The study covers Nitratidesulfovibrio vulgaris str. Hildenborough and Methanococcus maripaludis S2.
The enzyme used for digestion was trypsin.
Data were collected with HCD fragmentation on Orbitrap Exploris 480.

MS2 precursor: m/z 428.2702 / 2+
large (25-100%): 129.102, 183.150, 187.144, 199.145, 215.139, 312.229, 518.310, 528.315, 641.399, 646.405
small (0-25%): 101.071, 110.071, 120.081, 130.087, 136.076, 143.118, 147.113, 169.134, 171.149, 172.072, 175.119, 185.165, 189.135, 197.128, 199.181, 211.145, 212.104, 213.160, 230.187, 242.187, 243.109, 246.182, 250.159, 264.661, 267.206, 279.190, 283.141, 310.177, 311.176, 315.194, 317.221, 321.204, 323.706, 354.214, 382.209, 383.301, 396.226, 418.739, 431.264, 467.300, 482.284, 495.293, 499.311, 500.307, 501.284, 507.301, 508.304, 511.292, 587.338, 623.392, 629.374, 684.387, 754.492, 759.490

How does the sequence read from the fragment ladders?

Precursor: m/z 428.2702; charge: 2+; neutral mass: 854.526 Da.

y series, read from the C-terminus, beginning at water plus a proton (19.018):
y1 147.113: +128.095 = K
y2 246.182: +99.069 = V
y3 317.221: +71.039 = A
y4 431.264: +114.043 = N
y5 528.315: +97.051 = P
y6 641.399: +113.084 = L/I
Difference between MH+ and the last y ion: 214.13 = perhaps L/I + T (order unknown)

From these steps alone: <214.13>LPNAVK. Mass does not tell L from I, so L stands for either.

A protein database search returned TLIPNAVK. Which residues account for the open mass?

Gap 214.13 -> TL (214.132)
Calculated mass 854.523 Da; observed 854.526 Da.

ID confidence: 0.99
Assignments: y1-H2O (129.102), y1-NH3 (130.087), y1 (147.113), a2 (187.144), b2-H2O (197.128), b2 (215.139), y2 (246.182), y5(2+) (264.661), internal-PNA (283.141), y3 (317.221), y6(2+) (321.204), internal-PNAV (382.209), internal-IPNA (396.226), y4 (431.264), y5-NH3 (511.292), y5 (528.315), y6 (641.399)